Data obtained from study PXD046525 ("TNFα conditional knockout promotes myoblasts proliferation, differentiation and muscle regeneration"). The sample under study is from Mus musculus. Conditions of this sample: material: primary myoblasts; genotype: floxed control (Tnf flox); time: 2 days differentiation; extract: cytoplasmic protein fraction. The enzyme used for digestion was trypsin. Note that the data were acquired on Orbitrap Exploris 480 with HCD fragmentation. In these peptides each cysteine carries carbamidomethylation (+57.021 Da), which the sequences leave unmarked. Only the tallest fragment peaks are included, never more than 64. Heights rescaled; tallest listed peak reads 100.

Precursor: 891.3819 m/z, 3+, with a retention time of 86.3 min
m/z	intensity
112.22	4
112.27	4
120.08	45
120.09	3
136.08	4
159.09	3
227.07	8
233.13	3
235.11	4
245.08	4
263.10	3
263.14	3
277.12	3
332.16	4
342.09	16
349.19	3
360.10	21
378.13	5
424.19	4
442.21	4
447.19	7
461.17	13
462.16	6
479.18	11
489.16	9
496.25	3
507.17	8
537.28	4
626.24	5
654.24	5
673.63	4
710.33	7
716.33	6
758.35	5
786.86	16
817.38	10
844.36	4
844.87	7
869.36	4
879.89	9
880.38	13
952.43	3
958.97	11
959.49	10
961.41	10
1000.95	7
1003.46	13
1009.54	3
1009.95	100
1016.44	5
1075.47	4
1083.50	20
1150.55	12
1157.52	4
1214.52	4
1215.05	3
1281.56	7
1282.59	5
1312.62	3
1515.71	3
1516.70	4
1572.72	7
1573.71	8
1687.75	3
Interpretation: EDDFFPYADGPHMFWTGYFSSR
Confidence: very high, 99%
Modified residues: none; Formula: C126H158N28O36S; Calculated mass: 2671.1114 Da; Precursor mass error: +4.7 ppm; Matched intensity: 77%; Bond coverage: 16 of 21; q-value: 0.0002; Measured neutral mass: 2671.124 Da; Residues the ladder does not order: E1-D2, P11-H12, G17-Y18, S20-R22
Fragment matches:
imm. F 120.08
imm. Y 136.08
imm. W 159.09
b2-H2O 227.07
int YA 235.11
b2 245.08
int DF 263.10
y3-NH3 332.16
b3-H2O 342.09
y3 349.19
b3 360.10
int DDF 378.13
int PYAD 447.19
a4 479.18
b4-H2O 489.16
y4 496.25
b4 507.17
a5 626.24
b5 654.24
y6 716.33
y12(2+) 758.35
y13(2+) 786.86
y7 817.38
y14(2+) 844.36
y14(2+) iso1 844.87
y15(2+) 879.89
y16-H2O(2+) 952.43
y16(2+) 961.41
y17-H2O(2+) 1000.95
y8 1003.46
y17(2+) 1009.95
y18(2+) 1083.50
y9 1150.55
y20(2+) 1214.52
y10 1281.56
y12 1515.71
y12 iso1 1516.70
y13 1572.72
y13 iso1 1573.71
y14 1687.75